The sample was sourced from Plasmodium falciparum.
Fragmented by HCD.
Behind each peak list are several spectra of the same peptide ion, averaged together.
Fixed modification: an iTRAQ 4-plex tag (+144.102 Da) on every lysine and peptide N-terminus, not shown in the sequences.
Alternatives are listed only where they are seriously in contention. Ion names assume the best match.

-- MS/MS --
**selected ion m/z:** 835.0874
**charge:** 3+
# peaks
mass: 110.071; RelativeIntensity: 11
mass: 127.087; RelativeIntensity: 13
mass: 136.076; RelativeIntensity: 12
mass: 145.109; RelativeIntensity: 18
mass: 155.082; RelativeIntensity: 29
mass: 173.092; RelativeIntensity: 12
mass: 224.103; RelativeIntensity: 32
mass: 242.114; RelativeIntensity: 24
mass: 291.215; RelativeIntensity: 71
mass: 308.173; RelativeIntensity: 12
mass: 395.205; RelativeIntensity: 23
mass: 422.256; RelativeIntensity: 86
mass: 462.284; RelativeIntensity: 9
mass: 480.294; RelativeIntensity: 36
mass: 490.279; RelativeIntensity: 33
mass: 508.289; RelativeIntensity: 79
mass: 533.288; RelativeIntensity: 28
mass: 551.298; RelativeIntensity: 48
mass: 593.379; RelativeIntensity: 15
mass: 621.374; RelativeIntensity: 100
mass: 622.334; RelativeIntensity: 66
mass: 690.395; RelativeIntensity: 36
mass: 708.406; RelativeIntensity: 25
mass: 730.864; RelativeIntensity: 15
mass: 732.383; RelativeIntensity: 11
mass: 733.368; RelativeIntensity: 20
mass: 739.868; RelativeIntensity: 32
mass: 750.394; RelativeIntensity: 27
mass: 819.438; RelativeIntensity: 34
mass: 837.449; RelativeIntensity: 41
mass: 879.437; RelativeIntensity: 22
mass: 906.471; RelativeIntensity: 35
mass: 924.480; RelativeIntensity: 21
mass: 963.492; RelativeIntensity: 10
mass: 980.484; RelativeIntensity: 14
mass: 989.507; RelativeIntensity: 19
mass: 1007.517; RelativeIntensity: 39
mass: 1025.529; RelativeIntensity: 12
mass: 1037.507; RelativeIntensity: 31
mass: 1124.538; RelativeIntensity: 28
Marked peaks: int PG-CO 127.09 | Y immonium 136.08 | intact tag 145.11 | int PG 155.08 | int PGS-H2O 224.10 | int PGS 242.11 | y1 291.22 | b1 308.17 | b2 395.21 | y2 422.26 | a3 480.29 | b3-H2O 490.28 | b3 508.29 | y3-H2O 533.29 | y3 551.30 | a4 593.38 | b4 621.37 | y4 622.33 | b5-H2O 690.40 | b5 708.41 | y13-H2O++ 730.86 | y5-H2O 732.38 | y5-NH3 733.37 | y13++ 739.87 | y5 750.39 | b6-H2O 819.44 | b6 837.45 | y6 879.44 | b7-H2O 906.47 | b7 924.48 | y7 980.48 | b8-H2O 1007.52 | b8 1025.53 | y8 1037.51 | y9 1124.54
Candidates, best first:
1) YSILSESTPGSLSGTEQAEMK	99%
Modified residues: only the fixed ones
Share of listed intensity explained: 95%
Cleavages seen: 17 of 20
Order not fixed by the main ion series: P9-L12